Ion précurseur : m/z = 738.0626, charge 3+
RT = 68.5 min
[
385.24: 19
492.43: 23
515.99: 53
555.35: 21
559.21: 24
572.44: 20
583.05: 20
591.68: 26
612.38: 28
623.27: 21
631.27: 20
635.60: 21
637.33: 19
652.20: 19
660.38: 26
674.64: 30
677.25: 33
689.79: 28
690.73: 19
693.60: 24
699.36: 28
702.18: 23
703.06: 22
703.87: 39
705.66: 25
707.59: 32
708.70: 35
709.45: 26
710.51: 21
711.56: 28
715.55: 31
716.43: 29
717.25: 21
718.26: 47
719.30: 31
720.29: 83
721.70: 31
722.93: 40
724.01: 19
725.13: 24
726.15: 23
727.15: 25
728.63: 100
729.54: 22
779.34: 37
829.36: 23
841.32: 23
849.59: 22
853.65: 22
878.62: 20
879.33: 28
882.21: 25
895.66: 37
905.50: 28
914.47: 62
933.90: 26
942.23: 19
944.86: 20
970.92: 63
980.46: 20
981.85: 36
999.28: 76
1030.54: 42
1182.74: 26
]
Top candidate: MTLPFAHAAELPSYQGILPR (90%)
PTMs: none | Precursor error: +6.7 ppm | Explained intensity: 23% | Backbone bonds with an ion: 6 of 19 | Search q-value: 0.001 | Protein match: Beta sliding clamp (BAE27_15090, A0A1E7YIX2) | Location: 179-198 | Species: Acidithiobacillus caldus | Stretches of unproven order: M1-L3, P4-A9, E10-L11, P12-Q15, G16-I17, P19-R20
Labelled peaks:
385.24 y3
555.35 y5
1030.54 y9
515.99 y9^2
637.33 y11^2
933.90 y17^2
623.27 y17^3
1182.74 b11
591.68 b11^2
914.47 b17^2
970.92 b18^2
583.05 b11-H2O^2
572.44 y10^2 or b5-H2O
829.36 b15^2 or y7-NH3

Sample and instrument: The sample originates from Acidithiobacillus caldus. Experimental condition: strain: DSM 8584; genome: GCF_000175575.2; setting: axenic continuous culture, 38 °C; medium: Mackintosh basal salt medium with 5 mM potassium tetrathionate, pH 2.0. Protein digestion was performed with trypsin. Acquisition: CID on LTQ Orbitrap Elite. Fragment m/z values are accurate only to about 0.5.